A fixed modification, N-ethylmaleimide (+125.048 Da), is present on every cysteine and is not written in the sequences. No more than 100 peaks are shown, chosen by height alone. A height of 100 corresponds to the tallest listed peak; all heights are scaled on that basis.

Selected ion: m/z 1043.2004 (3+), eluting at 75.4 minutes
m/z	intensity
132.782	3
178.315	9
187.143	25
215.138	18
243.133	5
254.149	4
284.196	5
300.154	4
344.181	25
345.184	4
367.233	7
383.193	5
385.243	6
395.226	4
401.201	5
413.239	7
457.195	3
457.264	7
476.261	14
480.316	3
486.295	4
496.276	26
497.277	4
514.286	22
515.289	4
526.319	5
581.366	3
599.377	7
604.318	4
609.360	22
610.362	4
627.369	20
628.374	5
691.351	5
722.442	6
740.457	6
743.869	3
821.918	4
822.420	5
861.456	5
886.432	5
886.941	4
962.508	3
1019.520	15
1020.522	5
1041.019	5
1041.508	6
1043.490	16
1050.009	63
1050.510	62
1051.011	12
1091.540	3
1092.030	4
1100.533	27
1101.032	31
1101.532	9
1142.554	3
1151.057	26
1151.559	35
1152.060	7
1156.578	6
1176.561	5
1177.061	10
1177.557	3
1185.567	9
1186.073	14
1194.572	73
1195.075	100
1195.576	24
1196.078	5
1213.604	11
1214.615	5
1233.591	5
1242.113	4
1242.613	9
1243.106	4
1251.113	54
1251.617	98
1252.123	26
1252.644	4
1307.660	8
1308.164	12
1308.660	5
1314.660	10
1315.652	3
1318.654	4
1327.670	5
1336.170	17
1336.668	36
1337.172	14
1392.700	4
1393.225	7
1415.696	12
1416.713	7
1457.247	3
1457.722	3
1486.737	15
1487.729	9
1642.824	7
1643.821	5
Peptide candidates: {"TIELGIISTTPTEEGVATTGHGTGLSGAPGFR": "almost certain"}
Modifications: none
Chemical formula: C135H219N37O48
Calculated mass: 3126.5833 Da
Backbone bonds with an ion: 22 of 31
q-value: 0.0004
Measured neutral mass: 3126.579 Da
Stretches of unproven order: T1-I2, P11-E13, G15-V16, G24-L25, G27-A28, P29-R32
Interpreted peaks: 187.14: a2, 215.14: b2, 243.13: IE internal, 284.20: LGI internal, 300.15: ELG internal, 344.18: b3, 345.18: b3 iso1, 401.20: TTPT internal, 413.24: IELG internal, 457.20: PTEE internal, 457.26: b4, 476.26: y4, 496.28: b5-H2O, 497.28: b5-H2O iso1, 514.29: b5, 515.29: b5 iso1, 599.38: a6, 604.32: y6, 609.36: b6-H2O, 610.36: b6-H2O iso1, 627.37: b6, 628.37: b6 iso1, 691.35: y7, 722.44: b7-H2O, 740.46: b7, 743.87: y16 2+, 821.92: y18 2+, 822.42: y18 2+ iso1, 861.46: y9, 886.43: y19 2+, 886.94: y19 2+ iso1, 962.51: y10, 1019.52: y11, 1020.52: y11 iso1, 1050.01: y22 2+, 1050.51: y22 2+ iso1, 1051.01: y22 2+ iso2, 1100.53: y23 2+, 1101.03: y23 2+ iso1, 1101.53: y23 2+ iso2, 1151.06: y24 2+, 1151.56: y24 2+ iso1, 1152.06: y24 2+ iso2, 1156.58: y12, 1185.57: y25-H2O 2+, 1186.07: y25-H2O 2+ iso1, 1194.57: y25 2+, 1195.08: y25 2+ iso1, 1195.58: y25 2+ iso2, 1196.08: y25 2+ iso3, 1213.60: y13, 1214.62: y13 iso1, 1242.11: y26-H2O 2+, 1242.61: y26-H2O 2+ iso1, 1243.11: y26-H2O 2+ iso2, 1251.11: y26 2+, 1251.62: y26 2+ iso1, 1252.12: y26 2+ iso2, 1307.66: y27 2+, 1308.16: y27 2+ iso1, 1308.66: y27 2+ iso2, 1314.66: y14, 1315.65: y14 iso1, 1336.17: y28 2+, 1336.67: y28 2+ iso1, 1337.17: y28 2+ iso2, 1392.70: y29 2+, 1415.70: y15, 1486.74: y16, 1487.73: y16 iso1, 1642.82: y18, 1643.82: y18 iso1

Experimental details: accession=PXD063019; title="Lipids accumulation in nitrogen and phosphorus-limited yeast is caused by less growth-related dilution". The study covers Yarrowia lipolytica and Rhodotorula toruloides. Recorded for this sample: strain: IFO0880; material: cells; method: label-free data-dependent acquisition, Orbitrap Fusion Lumos. Protein digestion was performed with trypsin. Fragmentation mode: HCD.